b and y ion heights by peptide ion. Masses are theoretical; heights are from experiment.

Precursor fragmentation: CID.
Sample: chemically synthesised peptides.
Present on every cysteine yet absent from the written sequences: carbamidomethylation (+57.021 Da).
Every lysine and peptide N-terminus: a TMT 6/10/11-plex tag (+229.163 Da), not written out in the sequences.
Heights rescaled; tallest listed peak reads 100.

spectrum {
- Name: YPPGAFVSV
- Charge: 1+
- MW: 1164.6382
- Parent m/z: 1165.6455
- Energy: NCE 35
m/z	Rel. Int.	Annotation
393.234	3	b1+
644.361	1	b4+
676.366	3	y7+
715.398	4	b5+
773.419	100	y8+
862.466	8	b6+
961.534	16	b7+
1048.567	7	b8+
}

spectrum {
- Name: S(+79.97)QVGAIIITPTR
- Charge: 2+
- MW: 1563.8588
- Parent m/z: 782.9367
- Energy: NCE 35
m/z	Rel. Int.	Annotation
373.219	28	y3+
397.169	29	b1+
474.267	57	y4+
520.827	1	y10++
525.227	5	b2+
584.856	4	y11++
587.351	40	y5+
624.296	50	b3+
681.317	20	b4+
700.435	60	y6+
752.354	34	b5+
813.519	30	y7+
865.438	46	b6+
884.556	20	y8+
941.578	100	y9+
978.522	35	b7+
1040.646	35	y10+
1091.606	57	b8+
1168.705	61	y11+
1192.654	3	b9+
1390.754	4	b11+
}

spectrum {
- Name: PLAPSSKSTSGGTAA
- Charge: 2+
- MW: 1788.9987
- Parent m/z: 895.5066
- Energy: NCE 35
m/z	Rel. Int.	Annotation
327.223	1	b1+
440.307	44	b2+
511.344	57	b3+
564.262	2	y7+
570.363	11	b7++
591.812	1	y11++
608.397	5	b4+
613.879	11	b8++
640.338	7	y12++
651.294	2	y8+
664.403	14	b9++
675.857	3	y13++
695.429	9	b5+
707.919	21	b10++
732.399	3	y14++
736.430	18	b11++
764.940	25	b12++
782.461	8	b6+
815.464	54	b13++
850.983	78	b14++
1008.552	5	y9+
1095.584	8	y10+
1139.719	4	b7+
1182.616	5	y11+
1226.751	2	b8+
1279.669	100	y12+
1327.799	1	b9+
1350.706	25	y13+
1463.790	3	y14+
1471.852	2	b11+
}